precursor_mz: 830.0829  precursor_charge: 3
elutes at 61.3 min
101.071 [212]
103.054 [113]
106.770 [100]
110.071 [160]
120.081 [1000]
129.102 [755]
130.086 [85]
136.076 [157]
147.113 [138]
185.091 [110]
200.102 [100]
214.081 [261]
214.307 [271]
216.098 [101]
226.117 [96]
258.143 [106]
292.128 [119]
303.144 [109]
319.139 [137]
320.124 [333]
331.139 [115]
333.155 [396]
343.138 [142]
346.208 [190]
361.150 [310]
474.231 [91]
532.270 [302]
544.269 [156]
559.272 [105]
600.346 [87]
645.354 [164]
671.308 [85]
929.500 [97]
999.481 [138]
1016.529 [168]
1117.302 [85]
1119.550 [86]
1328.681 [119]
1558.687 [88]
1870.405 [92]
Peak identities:
- 147.113: y1
- 346.208: y3
- 532.270: y5
- 645.354: y6
- 929.500: y9
- 1016.529: y10
- 1328.681: y13
- 214.081: b2
- 361.150: b3
- 474.231: b4
- 129.102: y1-H2O
- 130.086: y1-NH3
- 258.143: y2-NH3
- 999.481: y19-NH3++
- 343.138: b3-H2O
- 671.308: b6-H2O
- 333.155: a3
- 185.091: int PS
- 200.102: int AQ
- 216.098: int QS
- 101.071: imm(Q)
- 120.081: imm(F)
Ranked matches:
1) [Acetyl]-NGFIQSLKDDPSQSANVLGEAQK - 40%

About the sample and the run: Derived from Mus musculus. Conditions of this sample: strain: Fh1-/- clone 1 cell line; material: cells; genotype: Fh1 knockout; time: 48 hours culture; extract: RIME immunoprecipitation, on-bead tryptic digest. Protease for the digest: trypsin. The peptide ions were fragmented by HCD; the mass spectrometer was Q Exactive HF.